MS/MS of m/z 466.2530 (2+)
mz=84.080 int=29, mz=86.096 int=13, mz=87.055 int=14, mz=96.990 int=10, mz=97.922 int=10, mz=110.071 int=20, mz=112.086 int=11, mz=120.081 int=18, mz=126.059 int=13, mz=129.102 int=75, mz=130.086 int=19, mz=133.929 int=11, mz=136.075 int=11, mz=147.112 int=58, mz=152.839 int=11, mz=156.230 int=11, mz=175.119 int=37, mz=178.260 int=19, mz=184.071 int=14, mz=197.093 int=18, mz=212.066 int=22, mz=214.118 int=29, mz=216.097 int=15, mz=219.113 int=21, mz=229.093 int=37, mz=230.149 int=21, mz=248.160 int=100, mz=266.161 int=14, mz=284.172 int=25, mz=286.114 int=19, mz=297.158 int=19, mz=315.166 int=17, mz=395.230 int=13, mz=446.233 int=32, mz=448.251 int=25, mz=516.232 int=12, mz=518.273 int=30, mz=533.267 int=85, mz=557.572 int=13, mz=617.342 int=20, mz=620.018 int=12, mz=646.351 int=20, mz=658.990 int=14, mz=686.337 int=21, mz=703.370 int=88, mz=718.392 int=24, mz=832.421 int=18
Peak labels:
84.080,Imm-K-NH3
87.055,Imm-N
110.071,Imm-H
129.102,y1-H2O
130.086,y1-NH3
136.075,Imm-Y
147.112,y1
197.093,b2-NH3
214.118,b2
266.161,y2-H2O
284.172,y2
297.158,b3-H2O
315.166,b3
518.273,y4
617.342,y5
718.392,y6
832.421,y7
Peptide call: VNTVAYHK - 99%
Molecular formula: C42H66N12O12
Calculated monoisotopic mass: 930.4923 Da
Precursor error: -0.9 ppm
Intensity explained: 37%
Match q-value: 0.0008
Residues whose order the peaks leave open: A5-Y6
Another precursor seems to contribute: NNGISPSSR (2+, m/z 466.23): y1 175.119, b2 229.093, b3 286.114, y4 446.233, y5 533.267, y6 646.351, y7 703.370

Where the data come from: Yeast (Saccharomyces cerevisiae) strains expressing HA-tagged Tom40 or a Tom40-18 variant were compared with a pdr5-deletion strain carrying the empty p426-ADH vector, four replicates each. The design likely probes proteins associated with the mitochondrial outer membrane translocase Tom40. The sample: organism: Saccharomyces cerevisiae. Digestion protease: trypsin. Ions fragmented via HCD.